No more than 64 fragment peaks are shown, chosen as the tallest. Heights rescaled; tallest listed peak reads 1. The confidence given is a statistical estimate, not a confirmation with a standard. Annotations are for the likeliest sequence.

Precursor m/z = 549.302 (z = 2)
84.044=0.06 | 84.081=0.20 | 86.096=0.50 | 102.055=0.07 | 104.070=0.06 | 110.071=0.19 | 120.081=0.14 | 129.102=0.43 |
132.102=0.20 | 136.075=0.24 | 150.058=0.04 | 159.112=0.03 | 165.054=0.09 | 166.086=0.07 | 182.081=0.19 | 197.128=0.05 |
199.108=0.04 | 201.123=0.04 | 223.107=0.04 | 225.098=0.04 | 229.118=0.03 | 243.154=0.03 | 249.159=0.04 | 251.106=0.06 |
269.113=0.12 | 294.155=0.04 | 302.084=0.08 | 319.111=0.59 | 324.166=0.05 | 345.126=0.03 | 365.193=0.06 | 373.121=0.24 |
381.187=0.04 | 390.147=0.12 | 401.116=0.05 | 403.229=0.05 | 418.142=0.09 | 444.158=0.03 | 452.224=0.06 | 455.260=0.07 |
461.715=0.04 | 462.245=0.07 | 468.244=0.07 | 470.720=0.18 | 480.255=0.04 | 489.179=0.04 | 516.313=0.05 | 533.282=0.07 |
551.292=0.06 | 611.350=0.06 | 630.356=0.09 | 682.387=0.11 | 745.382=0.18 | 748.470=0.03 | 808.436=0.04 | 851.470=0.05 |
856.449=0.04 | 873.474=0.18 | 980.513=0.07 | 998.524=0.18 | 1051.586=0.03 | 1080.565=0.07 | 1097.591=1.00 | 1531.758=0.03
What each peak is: 84.044: a1; 84.081: immonium K-NH3; 86.096: immonium L/I; 102.055: immonium E; 197.128: a2; 229.118: y2-H2O; 403.229: y3; 468.244: b4; 516.313: y4; 630.356: y5; 745.382: y6; 851.470: b7; 856.449: y7-NH3; 873.474: y7; 980.513: b8; 1097.591: prec
Ranked matches:
- (pyro)-QIKDNLREV - high, 99%
Mods: cyclisation to pyroglutamate on the N-terminus
Formula: C47H80N14O16
Bond coverage: 7 of 8
Source protein: Nuclear receptor coactivator 4 (NCOA4, Q13772)
Position in protein: 40-48

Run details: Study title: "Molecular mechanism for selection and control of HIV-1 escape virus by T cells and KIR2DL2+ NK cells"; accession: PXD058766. Species listed for the study: Homo sapiens and Human immunodeficiency virus 1. The study examines how HLA-C*12:02-restricted CD8+ T cells select an HIV-1 Pol escape mutant (PolV472A) and how KIR2DL2+ NK cells recognise cells infected with it. HLA class I immunopeptidomes were profiled from CD4.221-C*12:02 cells infected with wild-type NL4-3 or the PolV472A mutant virus, each sample split into odd and even HPLC fraction pools. Sample details: strain: CD4.221-C*12:02; material: B lymphoblastoid cells; treatment: HIV-1 NL4-3 infection; genotype: virus wild type; time: 3 days post infection; extract: HLA class I peptides (W6/32 immunoprecipitation); fraction: odd fraction pool. The workflow contained no protease digestion step. For these measurements the instrument was Q Exactive HF.